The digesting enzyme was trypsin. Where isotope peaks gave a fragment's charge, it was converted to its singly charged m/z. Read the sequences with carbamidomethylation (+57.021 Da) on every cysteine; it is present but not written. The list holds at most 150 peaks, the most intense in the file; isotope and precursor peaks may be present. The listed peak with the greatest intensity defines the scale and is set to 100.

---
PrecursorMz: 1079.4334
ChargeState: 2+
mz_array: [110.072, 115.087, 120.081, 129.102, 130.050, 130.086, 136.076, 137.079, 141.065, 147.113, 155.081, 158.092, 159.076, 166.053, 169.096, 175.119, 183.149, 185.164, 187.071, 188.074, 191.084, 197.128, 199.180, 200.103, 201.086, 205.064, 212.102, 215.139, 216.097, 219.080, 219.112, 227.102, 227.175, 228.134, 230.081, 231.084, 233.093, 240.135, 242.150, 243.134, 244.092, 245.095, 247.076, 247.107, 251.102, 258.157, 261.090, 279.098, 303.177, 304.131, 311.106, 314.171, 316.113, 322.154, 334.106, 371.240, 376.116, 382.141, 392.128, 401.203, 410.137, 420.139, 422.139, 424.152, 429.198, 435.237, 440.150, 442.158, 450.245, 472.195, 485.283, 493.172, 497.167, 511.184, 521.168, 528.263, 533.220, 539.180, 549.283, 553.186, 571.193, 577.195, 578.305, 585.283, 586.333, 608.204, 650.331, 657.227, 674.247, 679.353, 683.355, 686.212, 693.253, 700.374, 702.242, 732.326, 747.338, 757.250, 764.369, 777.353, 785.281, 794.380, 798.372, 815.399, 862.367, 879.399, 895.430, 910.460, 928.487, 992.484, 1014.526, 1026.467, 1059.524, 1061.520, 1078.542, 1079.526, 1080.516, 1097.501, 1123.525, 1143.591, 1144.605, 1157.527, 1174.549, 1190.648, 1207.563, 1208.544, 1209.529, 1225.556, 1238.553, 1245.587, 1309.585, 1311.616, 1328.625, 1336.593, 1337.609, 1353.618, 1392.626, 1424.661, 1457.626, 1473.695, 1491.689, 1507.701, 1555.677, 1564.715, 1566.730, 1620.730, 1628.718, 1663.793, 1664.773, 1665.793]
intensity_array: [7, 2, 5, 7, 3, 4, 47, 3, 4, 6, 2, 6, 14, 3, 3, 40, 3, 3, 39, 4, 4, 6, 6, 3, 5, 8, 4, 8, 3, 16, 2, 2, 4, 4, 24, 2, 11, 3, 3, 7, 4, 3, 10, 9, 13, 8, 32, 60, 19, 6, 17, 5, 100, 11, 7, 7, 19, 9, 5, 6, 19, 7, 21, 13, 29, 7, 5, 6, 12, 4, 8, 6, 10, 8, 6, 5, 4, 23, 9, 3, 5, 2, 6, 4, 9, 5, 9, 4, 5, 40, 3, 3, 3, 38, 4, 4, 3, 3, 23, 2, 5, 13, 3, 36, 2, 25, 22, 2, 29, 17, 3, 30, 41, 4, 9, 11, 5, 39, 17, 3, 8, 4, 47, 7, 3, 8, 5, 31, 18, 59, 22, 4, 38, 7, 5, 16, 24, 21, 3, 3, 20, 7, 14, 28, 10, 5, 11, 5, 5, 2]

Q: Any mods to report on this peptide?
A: Yes, the following: oxidation on M6 and oxidation on M16.

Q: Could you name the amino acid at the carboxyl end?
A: That is arginine (R).

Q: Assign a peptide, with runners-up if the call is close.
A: YDMEYM(+15.99)ADMLDNTNLM(+15.99)R
Assignment confidence: 99%

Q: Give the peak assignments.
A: 175.119 = y1+, 322.154 = y2+, 435.237 = y3+, 549.283 = y4+, 650.331 = y5+, 764.369 = y6+, 879.399 = y7+, 992.484 = y8+, 1123.525 = y9+, 1238.553 = y10+, 1309.585 = y11+, 279.098 = b2+, 410.137 = b3+, 539.180 = b4+, 702.242 = b5+, 158.092 = y1-NH3+, 258.157 = y2-CH4SO+, 371.240 = y3-CH4SO+, 485.283 = y4-CH4SO+, 586.333 = y5-CH4SO+, 700.374 = y6-CH4SO+, 747.338 = y6-NH3+, 815.399 = y7-CH4SO+, 862.367 = y7-NH3+, 928.487 = y8-CH4SO+, 1059.524 = y9-CH4SO+, 1174.549 = y10-CH4SO+, 1245.587 = y11-CH4SO+, 1392.626 = y12-CH4SO+, 261.090 = b2-H2O+, 392.128 = b3-H2O+, 521.168 = b4-H2O+, 785.281 = b6-CH4SO+, 251.102 = a2+, 382.141 = a3+, 511.184 = a4+, 674.247 = a5+, 334.106 = M(+15.99)AD internal, 376.116 = DME internal, 422.139 = EYM(+15.99)-H2O internal, 424.152 = MEY internal, 440.150 = EYM(+15.99) internal, 497.167 = YM(+15.99)AD internal, 571.193 = MEYM(+15.99) internal, 136.076 = immonium Y, 137.079 = immonium Y 13C

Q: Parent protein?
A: 116 kDa U5 small nuclear ribonucleoprotein component (LOC118262309, A0A2H1WWK8, Spodoptera frugiperda), residues 114 to 130; it is shared, with other genes numbering 1.